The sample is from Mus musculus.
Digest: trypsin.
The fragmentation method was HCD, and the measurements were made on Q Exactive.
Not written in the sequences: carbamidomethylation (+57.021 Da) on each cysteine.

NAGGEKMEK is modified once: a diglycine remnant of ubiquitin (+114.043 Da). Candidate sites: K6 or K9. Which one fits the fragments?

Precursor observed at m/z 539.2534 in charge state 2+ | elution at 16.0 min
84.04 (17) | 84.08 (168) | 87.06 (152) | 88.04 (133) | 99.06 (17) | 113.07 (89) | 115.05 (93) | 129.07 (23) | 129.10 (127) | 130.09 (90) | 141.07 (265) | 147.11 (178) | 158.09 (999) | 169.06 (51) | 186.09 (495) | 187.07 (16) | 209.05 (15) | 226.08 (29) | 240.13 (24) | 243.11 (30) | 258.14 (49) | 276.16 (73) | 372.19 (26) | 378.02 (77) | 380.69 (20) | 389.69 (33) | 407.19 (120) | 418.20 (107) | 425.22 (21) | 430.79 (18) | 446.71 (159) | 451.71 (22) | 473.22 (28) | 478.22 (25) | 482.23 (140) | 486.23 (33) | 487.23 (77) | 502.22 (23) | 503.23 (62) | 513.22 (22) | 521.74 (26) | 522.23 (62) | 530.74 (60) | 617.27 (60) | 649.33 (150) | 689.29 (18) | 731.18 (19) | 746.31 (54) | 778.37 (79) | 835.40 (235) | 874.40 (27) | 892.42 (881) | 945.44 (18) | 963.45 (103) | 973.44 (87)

The modified site is K6, giving NAGGEK[+114.0429]MEK. Localization to K6 is in line with y1 at 147.11, y2 at 276.16 and y3 at 407.19; localization to K9 is not.

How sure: 0.99
Annotated peaks: 147.11 = y1; 276.16 = y2; 407.19 = y3; 649.33 = y4; 778.37 = y5; 389.69 = y5++; 835.40 = y6; 418.20 = y6++; 892.42 = y7; 446.71 = y7++; 963.45 = y8; 482.23 = y8++; 186.09 = b2; 243.11 = b3; 129.10 = y1-H2O; 130.09 = y1-NH3; 258.14 = y2-H2O; 380.69 = y5-H2O++; 945.44 = y8-H2O; 473.22 = y8-H2O++; 169.06 = b2-NH3; 226.08 = b3-NH3; 87.06 = a1; 158.09 = a2; 530.74 = precursor-NH3++; 115.05 = GG internal; 129.07 = AG internal; 187.07 = GE internal; 372.19 = EK[+114.0429] internal; 486.23 = GGEK[+114.0429] internal; 503.23 = EK[+114.0429]M internal; 84.04 = immonium E-H2O; 84.08 = immonium K-NH3